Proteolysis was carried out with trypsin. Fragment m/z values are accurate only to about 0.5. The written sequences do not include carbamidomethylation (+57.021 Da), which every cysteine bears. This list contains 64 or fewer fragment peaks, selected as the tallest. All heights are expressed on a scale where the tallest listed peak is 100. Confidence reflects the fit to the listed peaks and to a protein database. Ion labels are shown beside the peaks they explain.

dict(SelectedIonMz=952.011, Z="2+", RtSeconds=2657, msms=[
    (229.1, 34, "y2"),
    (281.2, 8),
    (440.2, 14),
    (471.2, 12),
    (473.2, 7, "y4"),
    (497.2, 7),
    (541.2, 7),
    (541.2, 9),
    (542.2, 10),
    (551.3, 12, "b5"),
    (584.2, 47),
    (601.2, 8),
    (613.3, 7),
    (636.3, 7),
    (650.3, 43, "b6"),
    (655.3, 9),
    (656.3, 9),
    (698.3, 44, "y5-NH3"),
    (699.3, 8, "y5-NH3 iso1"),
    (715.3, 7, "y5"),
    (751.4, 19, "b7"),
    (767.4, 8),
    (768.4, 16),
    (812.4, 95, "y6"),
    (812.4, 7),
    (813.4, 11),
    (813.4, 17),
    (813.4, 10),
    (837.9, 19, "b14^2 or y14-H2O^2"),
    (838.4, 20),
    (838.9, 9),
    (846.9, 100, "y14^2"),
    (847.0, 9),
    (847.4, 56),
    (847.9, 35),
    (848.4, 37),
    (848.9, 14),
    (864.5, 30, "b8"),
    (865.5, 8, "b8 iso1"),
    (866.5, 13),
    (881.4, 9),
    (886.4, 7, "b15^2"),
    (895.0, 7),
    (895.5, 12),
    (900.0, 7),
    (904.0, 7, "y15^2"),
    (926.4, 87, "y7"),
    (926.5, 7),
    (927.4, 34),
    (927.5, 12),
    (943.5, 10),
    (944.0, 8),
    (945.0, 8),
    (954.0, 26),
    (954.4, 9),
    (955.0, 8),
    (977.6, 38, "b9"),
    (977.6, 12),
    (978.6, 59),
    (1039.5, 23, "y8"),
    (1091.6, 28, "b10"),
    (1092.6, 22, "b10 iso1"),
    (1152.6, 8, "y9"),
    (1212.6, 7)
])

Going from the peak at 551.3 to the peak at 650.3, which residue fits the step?
gap=99.0; residue=valine (V); residue mass=99.1

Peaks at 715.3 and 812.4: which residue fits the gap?
The difference is 97.1, which corresponds to proline (P), residue mass 97.1.

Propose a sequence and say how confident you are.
{"PIPDQVTIINPK(gg)DEPL": "99%"}

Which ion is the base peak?
For m/z 846.9, the assignment is y14^2: the last 14 residues (PDQVTIINPKDEPL), charge 2+.

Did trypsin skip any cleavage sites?
Zero.